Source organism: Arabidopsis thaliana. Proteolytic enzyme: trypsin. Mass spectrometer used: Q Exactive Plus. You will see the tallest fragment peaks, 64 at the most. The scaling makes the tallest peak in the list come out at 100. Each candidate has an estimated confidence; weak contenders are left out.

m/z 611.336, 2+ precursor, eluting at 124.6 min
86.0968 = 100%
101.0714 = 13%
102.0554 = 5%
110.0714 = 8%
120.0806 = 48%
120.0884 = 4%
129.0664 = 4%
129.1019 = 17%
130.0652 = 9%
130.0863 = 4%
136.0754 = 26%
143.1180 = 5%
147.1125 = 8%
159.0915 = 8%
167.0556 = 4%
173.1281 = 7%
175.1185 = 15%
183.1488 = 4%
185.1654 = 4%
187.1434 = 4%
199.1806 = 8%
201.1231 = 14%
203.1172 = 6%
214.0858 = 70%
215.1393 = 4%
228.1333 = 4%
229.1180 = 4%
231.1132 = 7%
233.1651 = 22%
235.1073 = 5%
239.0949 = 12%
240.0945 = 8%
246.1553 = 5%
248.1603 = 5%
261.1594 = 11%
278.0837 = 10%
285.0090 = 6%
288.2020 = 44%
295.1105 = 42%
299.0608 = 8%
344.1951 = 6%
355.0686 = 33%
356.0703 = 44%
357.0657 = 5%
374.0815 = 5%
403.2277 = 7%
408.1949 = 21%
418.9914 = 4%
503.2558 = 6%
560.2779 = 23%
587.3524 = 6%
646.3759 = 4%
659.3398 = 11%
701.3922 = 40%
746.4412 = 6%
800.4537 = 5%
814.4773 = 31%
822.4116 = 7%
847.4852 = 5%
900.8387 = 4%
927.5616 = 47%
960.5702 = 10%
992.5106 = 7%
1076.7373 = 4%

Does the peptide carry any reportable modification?
Yes. What should be reported: oxidation on M2.

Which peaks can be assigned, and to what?
y1 +R 175.12, y2 +L 288.20, y3 +D 403.23, y5 +AI 587.35, y6 +N 701.39, y7 +I 814.48, y8 +L 927.56, b2 +FM[Oxidation] 295.11, b3 +L 408.19, b2-CH4SO 231.11, b3-CH4SO 344.20, int ID-CO 201.12, int IN 228.13, int ID 229.12, immonium L/I 86.10, immonium F 120.08

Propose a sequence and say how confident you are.
FM[Oxidation]LINAIDLR
Match confidence: 99%

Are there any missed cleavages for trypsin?
No missed cleavages.

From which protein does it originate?
Eukaryotic translation initiation factor 4G (EIF4G, Q76E23), residues 1307 to 1316; it is shared, with other genes numbering 3.